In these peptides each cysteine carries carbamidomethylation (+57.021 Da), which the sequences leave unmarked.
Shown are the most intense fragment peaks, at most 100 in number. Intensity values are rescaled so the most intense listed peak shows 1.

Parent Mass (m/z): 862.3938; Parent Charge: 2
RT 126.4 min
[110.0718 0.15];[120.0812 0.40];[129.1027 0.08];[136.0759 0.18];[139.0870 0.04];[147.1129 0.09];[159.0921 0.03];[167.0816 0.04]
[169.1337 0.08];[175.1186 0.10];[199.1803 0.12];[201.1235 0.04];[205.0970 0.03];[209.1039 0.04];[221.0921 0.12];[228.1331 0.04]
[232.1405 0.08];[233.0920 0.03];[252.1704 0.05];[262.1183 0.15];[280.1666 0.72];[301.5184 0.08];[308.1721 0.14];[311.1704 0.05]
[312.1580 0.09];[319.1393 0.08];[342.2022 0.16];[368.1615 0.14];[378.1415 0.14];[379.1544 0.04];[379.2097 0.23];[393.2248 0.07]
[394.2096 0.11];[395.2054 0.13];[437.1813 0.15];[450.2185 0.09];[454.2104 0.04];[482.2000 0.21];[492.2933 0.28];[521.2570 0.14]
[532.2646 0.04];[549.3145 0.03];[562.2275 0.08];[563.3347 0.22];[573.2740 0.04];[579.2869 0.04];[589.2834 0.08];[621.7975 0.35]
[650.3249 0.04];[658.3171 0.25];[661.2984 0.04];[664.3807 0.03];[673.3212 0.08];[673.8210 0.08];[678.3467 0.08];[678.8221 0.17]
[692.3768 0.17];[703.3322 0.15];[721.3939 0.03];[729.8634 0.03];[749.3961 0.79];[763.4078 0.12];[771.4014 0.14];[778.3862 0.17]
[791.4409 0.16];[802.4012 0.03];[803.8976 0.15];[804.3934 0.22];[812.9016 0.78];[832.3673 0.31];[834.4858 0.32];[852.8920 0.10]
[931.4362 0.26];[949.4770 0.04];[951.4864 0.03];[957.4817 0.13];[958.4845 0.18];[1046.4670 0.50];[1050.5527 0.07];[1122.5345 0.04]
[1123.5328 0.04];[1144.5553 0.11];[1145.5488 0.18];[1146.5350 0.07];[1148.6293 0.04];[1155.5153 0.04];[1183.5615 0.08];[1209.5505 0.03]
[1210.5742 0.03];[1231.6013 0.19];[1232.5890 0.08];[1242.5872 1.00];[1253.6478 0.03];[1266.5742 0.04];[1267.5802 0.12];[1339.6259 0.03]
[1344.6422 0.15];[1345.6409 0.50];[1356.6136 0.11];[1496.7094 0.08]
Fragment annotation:
mz,ion
175.1186,y1
232.1405,y2
395.2054,y3
532.2646,y4
589.2834,y5
703.3322,y6
832.3673,y7
931.4362,y8
1046.4670,y9
1145.5488,y10
573.2740,y10^2
1242.5872,y11
621.7975,y11^2
1356.6136,y12
678.8221,y12^2
221.0921,b2
368.1615,b3
482.2000,b4
1339.6259,y12-NH3
562.2275,b5-NH3
661.2984,b6-NH3
454.2104,a4
311.1704,internal NPV
312.1580,internal PVD
319.1393,internal GFN
110.0718,immonium H
120.0812,immonium F
136.0759,immonium Y
Match: YGFNPVDVENGHYGR
Estimated confidence: very high
Formula: C77H106N22O24
Error: -1.2 ppm
Backbone bonds with an ion: 13 of 14
Protein: Methanethiol oxidase (SELENBP1, A0A8V1AGP5)
Position in protein: 194-208
Observed mass: 1722.773 Da
Peptide ends: one end was not made by the enzyme

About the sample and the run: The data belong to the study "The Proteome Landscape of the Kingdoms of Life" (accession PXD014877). Recorded for this sample: organism: Gallus gallus; fraction: high-pH fraction 7. The peptides come from proteins digested with trypsin. Instrument = Q Exactive; fragmentation = HCD.